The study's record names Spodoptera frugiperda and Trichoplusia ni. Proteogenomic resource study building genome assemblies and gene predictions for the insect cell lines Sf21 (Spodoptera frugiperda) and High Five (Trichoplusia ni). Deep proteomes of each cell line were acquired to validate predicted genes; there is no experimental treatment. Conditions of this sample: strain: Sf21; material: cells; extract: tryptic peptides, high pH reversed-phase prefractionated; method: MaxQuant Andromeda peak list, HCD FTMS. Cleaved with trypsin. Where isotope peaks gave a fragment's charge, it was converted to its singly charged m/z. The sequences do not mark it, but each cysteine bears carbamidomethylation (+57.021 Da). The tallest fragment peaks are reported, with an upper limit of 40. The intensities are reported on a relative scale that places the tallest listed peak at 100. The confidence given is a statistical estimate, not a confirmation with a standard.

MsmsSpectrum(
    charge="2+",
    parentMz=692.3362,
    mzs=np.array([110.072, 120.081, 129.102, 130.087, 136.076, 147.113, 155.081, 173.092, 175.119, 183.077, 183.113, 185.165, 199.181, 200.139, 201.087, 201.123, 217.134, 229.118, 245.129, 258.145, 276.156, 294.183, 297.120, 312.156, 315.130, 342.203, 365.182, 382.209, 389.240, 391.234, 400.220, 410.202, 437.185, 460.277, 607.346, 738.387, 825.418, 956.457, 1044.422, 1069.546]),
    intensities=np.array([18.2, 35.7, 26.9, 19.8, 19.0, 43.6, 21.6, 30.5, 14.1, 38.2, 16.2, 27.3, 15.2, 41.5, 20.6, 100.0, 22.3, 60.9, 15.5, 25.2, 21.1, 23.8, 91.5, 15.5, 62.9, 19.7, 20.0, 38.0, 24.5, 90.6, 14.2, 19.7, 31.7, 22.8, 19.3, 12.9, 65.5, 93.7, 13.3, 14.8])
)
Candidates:
  EANIMSMFAIEK, secure
PTMs: none; Theoretical neutral mass: 1382.6574 Da; Error: +0.3 ppm; Share of listed intensity explained: 54%; Cleavages seen: 10 of 11; Protein's organism: Spodoptera frugiperda; Neutral mass: 1382.658 Da
Annotation: 147.113 y1 +K, 276.156 y2 +E, 389.240 y3 +I, 460.277 y4 +A, 607.346 y5 +F, 738.387 y6 +M, 825.418 y7 +S, 956.457 y8 +M, 1069.546 y9 +I, 201.087 b2 +EA, 315.130 b3 +N, 129.102 y1-H2O, 130.087 y1-NH3, 258.145 y2-H2O, 183.077 b2-H2O, 297.120 b3-H2O, 410.202 b4-H2O, 173.092 a2, 437.185 internal-SMFA, 120.081 immonium F